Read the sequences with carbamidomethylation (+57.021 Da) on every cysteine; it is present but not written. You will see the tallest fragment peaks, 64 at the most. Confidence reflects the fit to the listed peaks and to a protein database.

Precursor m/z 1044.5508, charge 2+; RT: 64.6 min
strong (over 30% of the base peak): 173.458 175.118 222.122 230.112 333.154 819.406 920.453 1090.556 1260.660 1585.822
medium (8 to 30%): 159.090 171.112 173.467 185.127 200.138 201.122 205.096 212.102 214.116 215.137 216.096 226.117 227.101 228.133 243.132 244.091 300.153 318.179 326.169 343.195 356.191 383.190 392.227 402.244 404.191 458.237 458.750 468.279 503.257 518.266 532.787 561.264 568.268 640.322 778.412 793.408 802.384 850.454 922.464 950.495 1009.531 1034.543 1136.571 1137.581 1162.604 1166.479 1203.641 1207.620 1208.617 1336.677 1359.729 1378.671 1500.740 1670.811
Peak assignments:
b(2): 171.112
y(1): 175.118
internal GGT: 216.096
internal GLG: 228.133
b(3): 318.179
internal PEV: 326.169
internal FGQ: 333.154
internal PEVG: 383.190
b(5): 503.257
y(5): 518.266
y(16)(2+): 793.408
y(8)-NH3: 802.384
y(8): 819.406
y(9): 920.453
y(11): 1090.556
y(12): 1203.641
y(13): 1260.660
y(14): 1359.729
y(16): 1585.822
Proposed peptides:
1. AVFGQPEVGLGITPGFGGTQR: 0.99
Elemental formula: C94H146N26O28; Calculated mass: 2087.0800 Da; Precursor error: +3.4 ppm; Cleavages seen: 11 of 20; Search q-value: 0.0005; Order not fixed by the main ion series: A1-V2, G4-Q5, P6-E7, G11-I12, P14-F16, G17-Q20

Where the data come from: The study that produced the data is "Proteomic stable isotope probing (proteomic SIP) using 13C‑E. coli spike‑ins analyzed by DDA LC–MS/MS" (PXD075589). Benchmarking of proteomic stable isotope probing: peptides from E. coli grown with defined 13C enrichment (2%, 5%, 50%) were spiked into mouse fecal microbiome peptides at 10:1 or 100:1 ratios, in triplicate. The aim was to assess detection and atom% quantification of labeled peptides in a complex community background. Experimental condition: organism: mouse gut microbiome with Escherichia coli spike-in; material: feces peptides spiked with E. coli peptides; treatment: 13C-labeled E. coli peptide spike-in; dose: 50 atom% 13C. Cleaved with trypsin. Note that the data were acquired on Orbitrap Fusion with HCD fragmentation.